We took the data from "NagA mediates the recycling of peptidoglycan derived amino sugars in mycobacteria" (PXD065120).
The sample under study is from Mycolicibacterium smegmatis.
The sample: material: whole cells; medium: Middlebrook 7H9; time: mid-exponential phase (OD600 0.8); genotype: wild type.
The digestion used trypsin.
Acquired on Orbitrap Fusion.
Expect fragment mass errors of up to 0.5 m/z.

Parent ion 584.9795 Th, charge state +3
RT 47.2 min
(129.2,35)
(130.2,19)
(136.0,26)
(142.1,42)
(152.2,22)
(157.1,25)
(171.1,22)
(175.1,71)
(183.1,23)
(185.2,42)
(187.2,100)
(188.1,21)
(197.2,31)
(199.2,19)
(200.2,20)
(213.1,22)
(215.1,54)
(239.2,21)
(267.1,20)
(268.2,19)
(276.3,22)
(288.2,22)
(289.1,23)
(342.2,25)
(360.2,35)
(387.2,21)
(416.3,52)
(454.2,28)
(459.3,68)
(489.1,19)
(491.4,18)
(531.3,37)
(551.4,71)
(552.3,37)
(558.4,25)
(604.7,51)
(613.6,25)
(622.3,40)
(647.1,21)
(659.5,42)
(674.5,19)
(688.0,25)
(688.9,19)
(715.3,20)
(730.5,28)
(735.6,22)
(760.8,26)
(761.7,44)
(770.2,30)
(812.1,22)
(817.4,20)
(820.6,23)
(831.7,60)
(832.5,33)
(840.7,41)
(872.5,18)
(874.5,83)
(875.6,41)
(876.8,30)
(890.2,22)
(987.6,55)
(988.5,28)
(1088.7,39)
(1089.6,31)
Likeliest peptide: LTAIEHTLGSAQDQLR
How sure: 99%
Intensity explained: 40%
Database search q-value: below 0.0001
Protein: Acyl-CoA dehydrogenase domain protein (MSMEG_6512, A0R6D7)
Residues: 340-355
Species: Mycolicibacterium smegmatis
Precursor neutral mass: 1751.917 Da
Stretches of unproven order: A3-E5
Fragment ions:
mz,ion
175.1,y1
288.2,y2
416.3,y3
531.3,y4
659.5,y5
730.5,y6
817.4,y7
874.5,y8
987.6,y9
1088.7,y10
613.6,y11(2+)
770.2,y14(2+)
820.6,y15(2+)
215.1,b2
157.1,y1-18
197.2,b2-18
187.2,a2
875.6,y8 isotope
988.5,y9 isotope
1089.6,y10 isotope